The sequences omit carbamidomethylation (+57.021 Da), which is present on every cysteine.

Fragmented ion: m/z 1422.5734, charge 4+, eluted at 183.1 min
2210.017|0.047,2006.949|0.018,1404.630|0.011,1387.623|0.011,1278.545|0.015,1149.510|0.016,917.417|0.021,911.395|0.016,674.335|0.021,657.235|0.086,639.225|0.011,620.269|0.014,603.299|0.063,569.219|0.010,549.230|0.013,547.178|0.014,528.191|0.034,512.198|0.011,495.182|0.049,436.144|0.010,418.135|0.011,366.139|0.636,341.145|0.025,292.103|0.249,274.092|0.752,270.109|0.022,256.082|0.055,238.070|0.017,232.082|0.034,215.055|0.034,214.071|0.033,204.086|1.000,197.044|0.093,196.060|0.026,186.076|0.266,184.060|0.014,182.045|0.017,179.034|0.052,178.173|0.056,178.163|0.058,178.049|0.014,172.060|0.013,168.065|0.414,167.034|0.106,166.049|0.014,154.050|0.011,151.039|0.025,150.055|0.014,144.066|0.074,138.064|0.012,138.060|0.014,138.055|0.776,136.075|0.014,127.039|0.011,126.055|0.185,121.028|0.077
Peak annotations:
* 204.086 = HexNAc
* 138.055 = HexNAc fragment
* 274.092 = NeuAc-H2O
* 366.139 = HexHexNAc
* 168.065 = HexNAc-2H2O
* 186.076 = HexNAc-H2O
* 292.103 = NeuAc
* 657.235 = HexHexNAcNeuAc
* 144.066 = HexNAc fragment
* 603.299 = y5
* 2210.017 = Y1
* 528.191 = Hex2HexNAc
* 674.335 = y6
* 917.417 = y8
* 2006.949 = Y0
* 1149.510 = y10
* 1278.545 = y11
* 1404.630 = b13
* 1387.623 = b13-NH3
* 512.198 = HexHexNAcFuc
Peptide matches:
1) AVISMLNETMNEAPEETK with an N-glycan of about 3680 Da, composition not settled, high

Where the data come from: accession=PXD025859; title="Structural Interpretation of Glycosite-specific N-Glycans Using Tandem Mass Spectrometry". Recorded for this sample: organism: Mus musculus; material: brain; treatment: untreated; extract: C18 desalting, MAX then HILIC glycopeptide enrichment. Peptides were produced with trypsin as the protease. Mass spectrometer: Orbitrap Fusion Lumos. Fragmentation method: HCD.